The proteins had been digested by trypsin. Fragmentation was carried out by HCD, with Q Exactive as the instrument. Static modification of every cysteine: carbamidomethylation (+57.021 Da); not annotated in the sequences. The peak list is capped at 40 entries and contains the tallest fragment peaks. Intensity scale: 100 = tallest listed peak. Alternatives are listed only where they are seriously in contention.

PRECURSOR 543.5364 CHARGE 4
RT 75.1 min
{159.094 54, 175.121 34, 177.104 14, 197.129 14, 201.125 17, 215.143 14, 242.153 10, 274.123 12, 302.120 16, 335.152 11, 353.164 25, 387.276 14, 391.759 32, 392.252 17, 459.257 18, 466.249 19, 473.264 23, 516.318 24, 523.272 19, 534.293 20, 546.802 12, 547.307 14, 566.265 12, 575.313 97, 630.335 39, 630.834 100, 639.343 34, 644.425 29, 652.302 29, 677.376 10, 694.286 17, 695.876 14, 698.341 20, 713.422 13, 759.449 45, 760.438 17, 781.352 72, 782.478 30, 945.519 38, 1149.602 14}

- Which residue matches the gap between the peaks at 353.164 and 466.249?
  The gap equals 113.085 and corresponds to leucine or isoleucine (L/I), which has a residue mass of 113.084.

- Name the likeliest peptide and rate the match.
  SQHLGEELQGFWDKEVLR
Certainty: high, 99%

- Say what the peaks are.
  159.094,imm(W)
175.121,y1
242.153,int. LQ
335.152,b3-H2O
353.164,b3
387.276,y3
466.249,b4
473.264,y7++
516.318,y4
523.272,b5
546.802,y8++
547.307,y8++ isotope
575.313,y9++
630.335,y10-H2O++
630.834,y10-NH3++
639.343,y10++
644.425,y5
652.302,b6
695.876,y11++
698.341,b12-NH3++
759.449,y6
781.352,b7
945.519,y7
1149.602,y9

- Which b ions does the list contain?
  b3, b4, b5, b6 and b7.

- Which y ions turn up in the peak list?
  y1, y3, y4, y5, y6, y7, y8, y9, y10 and y11.